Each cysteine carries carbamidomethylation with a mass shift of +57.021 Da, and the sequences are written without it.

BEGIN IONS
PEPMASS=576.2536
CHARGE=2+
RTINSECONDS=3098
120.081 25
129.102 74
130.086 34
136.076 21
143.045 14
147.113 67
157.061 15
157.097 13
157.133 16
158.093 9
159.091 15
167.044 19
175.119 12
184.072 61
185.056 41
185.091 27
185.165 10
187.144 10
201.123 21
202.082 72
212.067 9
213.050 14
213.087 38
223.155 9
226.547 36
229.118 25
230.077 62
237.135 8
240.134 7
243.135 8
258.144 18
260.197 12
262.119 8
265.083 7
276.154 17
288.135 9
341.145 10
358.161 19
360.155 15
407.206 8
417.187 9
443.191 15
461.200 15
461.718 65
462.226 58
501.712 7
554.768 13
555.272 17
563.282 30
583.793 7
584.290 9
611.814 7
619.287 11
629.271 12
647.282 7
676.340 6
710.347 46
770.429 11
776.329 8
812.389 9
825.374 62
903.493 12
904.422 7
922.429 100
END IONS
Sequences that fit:
1. NDPDFTWEK, secure, 99%
Formula: C52H70N12O18 | Precursor error: -0.4 ppm | Matched intensity: 57% | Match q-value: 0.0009 | Organism: Fervidobacterium pennivorans | Observed mass: 1150.493 Da | Residues whose order the peaks leave open: N1-D2, T6-W7
Explained peaks: 147.113 y1 +K; 276.154 y2 +E; 563.282 y4 +TW; 710.347 y5 +F; 825.374 y6 +D; 922.429 y7 +P; 461.718 y7(2+); 230.077 b2 +ND; 129.102 y1-H2O; 130.086 y1-NH3; 258.144 y2-H2O; 904.422 y7-H2O; 212.067 b2-H2O; 213.050 b2-NH3; 202.082 a2; 185.091 int. DP-CO; 213.087 int. DP; 288.135 int. TW; 360.155 int. PDF; 461.200 int. PDFT; 647.282 int. PDFTW; 776.329 int. PDFTWE; 120.081 immonium F; 159.091 immonium W

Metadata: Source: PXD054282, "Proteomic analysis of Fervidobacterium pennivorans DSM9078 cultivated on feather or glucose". The sample was taken from Fervidobacterium pennivorans DSM 9078. Conditions of this sample: strain: DSM 9078; genome: CP003260. The digest was prepared with trypsin. Mass spectrometer: Orbitrap Exploris 480.